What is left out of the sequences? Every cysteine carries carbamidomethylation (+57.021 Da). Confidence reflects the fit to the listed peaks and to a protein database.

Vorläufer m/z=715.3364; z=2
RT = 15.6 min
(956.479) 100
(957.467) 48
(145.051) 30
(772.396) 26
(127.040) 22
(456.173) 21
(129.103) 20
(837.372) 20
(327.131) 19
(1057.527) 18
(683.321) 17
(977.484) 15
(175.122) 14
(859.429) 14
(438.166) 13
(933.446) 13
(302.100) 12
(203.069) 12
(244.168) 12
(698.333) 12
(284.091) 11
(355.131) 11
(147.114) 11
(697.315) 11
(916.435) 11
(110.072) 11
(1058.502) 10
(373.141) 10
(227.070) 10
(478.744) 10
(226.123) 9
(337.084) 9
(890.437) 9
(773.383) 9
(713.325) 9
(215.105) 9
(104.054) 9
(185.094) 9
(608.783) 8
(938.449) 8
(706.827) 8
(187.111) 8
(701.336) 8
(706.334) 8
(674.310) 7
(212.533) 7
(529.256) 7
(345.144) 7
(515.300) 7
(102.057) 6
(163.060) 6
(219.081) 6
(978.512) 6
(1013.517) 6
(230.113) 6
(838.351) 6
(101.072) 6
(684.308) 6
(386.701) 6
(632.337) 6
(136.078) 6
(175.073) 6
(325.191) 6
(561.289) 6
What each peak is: 147.11: y1, 244.17: y2, 772.40: y7, 386.70: y7++, 859.43: y8, 956.48: y9, 478.74: y9++, 1057.53: y10, 529.26: y10++, 302.10: b3, 373.14: b4, 129.10: y1-H2O, 938.45: y9-H2O, 227.07: b2-H2O, 284.09: b3-H2O, 355.13: b4-H2O, 456.17: b5-H2O, 102.06: a1, 345.14: a4, 706.33: p-H2O++, 706.83: p-NH3++
Plausible peptides: {"EDGATPSPSNETPK": 0.99}
Precursor mass error: +14.9 ppm
Share of listed intensity explained: 42%
Protein: Myristoylated alanine-rich C-kinase substrate (MARCKS, P29966)
Protein's organism: Homo sapiens
Cleavage: one end was not made by the enzyme
Stretches of unproven order: E1-G3, P8-T12

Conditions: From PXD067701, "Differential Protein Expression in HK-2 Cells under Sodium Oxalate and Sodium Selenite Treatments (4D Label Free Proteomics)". organism=Homo sapiens. The digesting enzyme was trypsin. Spectra were acquired by HCD fragmentation; the instrument was Q Exactive.